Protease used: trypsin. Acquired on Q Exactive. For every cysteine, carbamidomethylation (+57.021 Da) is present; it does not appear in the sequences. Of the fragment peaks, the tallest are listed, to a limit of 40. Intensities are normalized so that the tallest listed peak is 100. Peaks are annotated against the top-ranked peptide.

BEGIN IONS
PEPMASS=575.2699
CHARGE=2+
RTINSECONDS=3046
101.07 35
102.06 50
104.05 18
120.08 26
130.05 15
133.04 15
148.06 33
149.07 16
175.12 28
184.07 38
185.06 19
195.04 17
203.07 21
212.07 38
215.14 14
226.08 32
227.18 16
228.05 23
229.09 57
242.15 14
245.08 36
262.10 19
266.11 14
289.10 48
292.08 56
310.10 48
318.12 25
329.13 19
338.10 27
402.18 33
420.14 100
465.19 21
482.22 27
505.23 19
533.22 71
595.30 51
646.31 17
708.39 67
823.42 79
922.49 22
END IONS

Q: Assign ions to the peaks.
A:
ion	m/z
y1 +E	148.06
y2 +N	262.10
b2 +MC	292.08
b3 +Q	420.14
b4 +I	533.22
b5 +I	646.31
y1-H2O	130.05
y2-NH3	245.08
a4	505.23
CQI internal	402.18
Imm-E	102.06
Imm-M	104.05
Imm-C(cam)	133.04

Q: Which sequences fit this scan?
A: MCQIIIENE [confident]
Looks chimeric with: NNVDILFCR, charge 2, m/z 575.79; its peaks: y1 175.12, b2 229.09, y3 482.22, y4 595.30, y5 708.39, y6 823.42